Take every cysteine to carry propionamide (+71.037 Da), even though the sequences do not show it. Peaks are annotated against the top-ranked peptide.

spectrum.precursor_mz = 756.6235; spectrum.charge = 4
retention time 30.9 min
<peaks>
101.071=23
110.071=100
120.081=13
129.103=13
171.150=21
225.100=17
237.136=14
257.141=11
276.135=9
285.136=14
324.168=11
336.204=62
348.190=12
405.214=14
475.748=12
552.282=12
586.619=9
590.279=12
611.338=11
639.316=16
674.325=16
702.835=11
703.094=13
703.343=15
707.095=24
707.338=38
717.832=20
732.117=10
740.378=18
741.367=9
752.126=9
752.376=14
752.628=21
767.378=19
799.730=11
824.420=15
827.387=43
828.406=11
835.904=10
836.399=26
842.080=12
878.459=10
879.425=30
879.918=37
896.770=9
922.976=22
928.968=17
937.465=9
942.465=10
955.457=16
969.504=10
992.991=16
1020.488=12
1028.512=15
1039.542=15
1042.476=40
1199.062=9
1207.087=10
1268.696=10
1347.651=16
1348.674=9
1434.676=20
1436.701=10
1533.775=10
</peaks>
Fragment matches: 348.190 y4, 405.214 y5 +G, 552.282 y6 +F, 639.316 y7 +S, 740.378 y8 +T, 827.387 y9 +S, 955.457 y10 +Q, 1042.476 y11 +S, 590.279 y12++ +H, 1347.651 y14 +PA, 674.325 y14++, 1434.676 y15 +S, 717.832 y15++, 767.378 y16++ +V, 835.904 y17++ +H, 879.425 y18++ +S, 586.619 y18+++, 928.968 y19++ +V, 992.991 y20++ +Q, 1028.512 y21++ +A, 1207.087 y24++ +QTQ, 896.770 y26+++ +FQ, 942.465 y27+++ +H, 707.095 y27++++, 336.204 b3 +VVH, 611.338 b5 +FQ, 1039.542 b9, 922.976 b17++, 129.103 y1-H2O, 475.748 b8-H2O++, 878.459 b16-H2O++, 171.150 a2, 752.126 precursor-H2O++++, 752.376 precursor-NH3++++, 225.100 internal SH, 237.136 internal VH, 257.141 internal HF-CO, 276.135 internal FQ, 285.136 internal HF, 324.168 internal VSH, 101.071 immonium Q, 110.071 immonium H, 120.081 immonium F, 752.628 precursor-NH3++++ iso1
Assignment: VVHFQQTQAQVSHVSPAHSQSTSFGGGSK
Confidence: near certain, 99%
Modifications: none
Molecular formula: C130H199N41O43
Theoretical neutral mass: 3022.4645 Da
Error: +0.1 ppm
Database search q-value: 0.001
Measured neutral mass: 3022.465 Da
Stretches of unproven order: F4-Q5, Q6-Q8, P16-A17, G26-K29

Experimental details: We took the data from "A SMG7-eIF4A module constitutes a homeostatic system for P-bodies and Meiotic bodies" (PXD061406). The biological material was derived from Arabidopsis thaliana. Digestion enzyme: trypsin. Acquisition: HCD on LTQ Orbitrap Elite.